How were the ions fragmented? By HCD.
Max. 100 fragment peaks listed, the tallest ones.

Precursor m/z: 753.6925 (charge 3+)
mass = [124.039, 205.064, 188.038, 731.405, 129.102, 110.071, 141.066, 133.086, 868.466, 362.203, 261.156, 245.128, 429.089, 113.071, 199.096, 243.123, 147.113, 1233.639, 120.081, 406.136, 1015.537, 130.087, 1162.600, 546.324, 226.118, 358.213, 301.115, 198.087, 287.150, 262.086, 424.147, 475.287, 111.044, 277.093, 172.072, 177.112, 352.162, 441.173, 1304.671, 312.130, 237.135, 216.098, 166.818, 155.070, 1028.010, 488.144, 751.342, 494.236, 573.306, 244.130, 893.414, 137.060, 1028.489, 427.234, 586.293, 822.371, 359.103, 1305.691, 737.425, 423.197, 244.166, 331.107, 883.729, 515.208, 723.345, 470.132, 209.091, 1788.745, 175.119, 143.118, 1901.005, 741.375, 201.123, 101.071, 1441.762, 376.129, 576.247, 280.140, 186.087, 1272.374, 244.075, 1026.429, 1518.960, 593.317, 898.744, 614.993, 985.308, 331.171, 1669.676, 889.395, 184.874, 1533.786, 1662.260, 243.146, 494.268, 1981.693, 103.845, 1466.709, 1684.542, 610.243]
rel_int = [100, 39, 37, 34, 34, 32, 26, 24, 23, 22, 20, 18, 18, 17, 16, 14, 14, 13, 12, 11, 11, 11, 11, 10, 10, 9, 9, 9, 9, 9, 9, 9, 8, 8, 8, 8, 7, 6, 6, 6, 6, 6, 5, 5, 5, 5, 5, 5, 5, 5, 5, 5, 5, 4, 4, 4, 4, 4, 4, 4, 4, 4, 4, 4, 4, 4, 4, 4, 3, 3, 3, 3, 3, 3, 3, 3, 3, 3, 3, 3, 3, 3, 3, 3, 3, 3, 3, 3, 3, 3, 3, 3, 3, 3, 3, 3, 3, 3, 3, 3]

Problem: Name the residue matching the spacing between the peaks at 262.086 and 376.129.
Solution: The residue mass of asparagine (N) is 114.043, which matches the gap of 114.043.

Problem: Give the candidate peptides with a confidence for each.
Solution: GM(ox)GNEVDVHAAFFHGQALTNK
Probability correct: 99%

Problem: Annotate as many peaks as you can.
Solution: [(101.071, "Imm-Q"), (110.071, "Imm-H"), (120.081, "Imm-F"), (129.102, "y1-H2O"), (130.087, "y1-NH3"), (141.066, "b2-CH4SO"), (147.113, "y1"), (198.087, "b3-CH4SO"), (205.064, "b2"), (243.146, "y2-H2O"), (244.075, "b3-H2O"), (244.130, "y2-NH3"), (261.156, "y2"), (262.086, "b3"), (280.140, "int(HAA)"), (301.115, "int(GNE)"), (312.130, "b4-CH4SO"), (352.162, "int(DVH)"), (359.103, "b4-NH3"), (362.203, "y3"), (376.129, "b4"), (423.197, "int(DVHA)"), (441.173, "b5-CH4SO"), (475.287, "y4"), (488.144, "b5-NH3"), (546.324, "y5"), (731.405, "y7"), (868.466, "y8"), (1015.537, "y9"), (1026.429, "b10"), (1028.010, "y19^2"), (1162.600, "y10"), (1233.639, "y11"), (1304.671, "y12")]

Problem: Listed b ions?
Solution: b2, b3, b4 and b10.